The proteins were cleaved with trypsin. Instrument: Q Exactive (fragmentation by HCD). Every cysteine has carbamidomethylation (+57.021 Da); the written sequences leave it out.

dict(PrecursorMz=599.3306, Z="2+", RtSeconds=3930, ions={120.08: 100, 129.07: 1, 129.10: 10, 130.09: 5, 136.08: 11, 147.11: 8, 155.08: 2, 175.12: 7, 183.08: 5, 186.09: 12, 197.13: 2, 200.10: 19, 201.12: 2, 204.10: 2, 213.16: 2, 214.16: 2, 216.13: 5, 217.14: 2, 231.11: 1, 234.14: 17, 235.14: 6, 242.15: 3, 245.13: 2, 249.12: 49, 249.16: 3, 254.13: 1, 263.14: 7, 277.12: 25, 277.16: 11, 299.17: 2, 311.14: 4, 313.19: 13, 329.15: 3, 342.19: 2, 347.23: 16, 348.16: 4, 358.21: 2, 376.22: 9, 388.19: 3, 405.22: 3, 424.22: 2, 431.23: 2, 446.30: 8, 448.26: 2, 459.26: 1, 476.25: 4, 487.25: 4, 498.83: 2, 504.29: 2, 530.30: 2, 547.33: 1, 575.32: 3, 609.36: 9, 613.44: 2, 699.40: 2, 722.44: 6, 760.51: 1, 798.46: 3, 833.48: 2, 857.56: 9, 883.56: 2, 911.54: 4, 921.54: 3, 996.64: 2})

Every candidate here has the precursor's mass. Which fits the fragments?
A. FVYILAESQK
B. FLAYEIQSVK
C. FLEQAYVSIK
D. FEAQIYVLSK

Best fit: D
For the b and y ions, the match counts are 2 for A, 1 for B, 4 for C and 9 for D.

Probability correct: 99%
Marked peaks: {"120.08": "imm F", "129.10": "y1-H2O", "130.09": "y1-NH3", "136.08": "imm Y", "147.11": "y1", "200.10": "AQ internal", "201.12": "LS internal", "213.16": "VL internal", "214.16": "QI-CO internal", "216.13": "y2-H2O", "234.14": "y2", "235.14": "YV-CO internal", "242.15": "QI internal", "249.12": "a2", "249.16": "IY-CO internal", "263.14": "YV internal", "277.12": "b2", "277.16": "IY internal", "311.14": "EAQ-H2O internal", "313.19": "AQI internal", "329.15": "EAQ internal", "347.23": "y3", "348.16": "b3", "376.22": "IYV internal", "405.22": "QIY internal", "446.30": "y4", "476.25": "AQIY internal", "504.29": "QIYV internal", "609.36": "y5", "722.44": "y6", "833.48": "y7-NH3", "921.54": "y8"}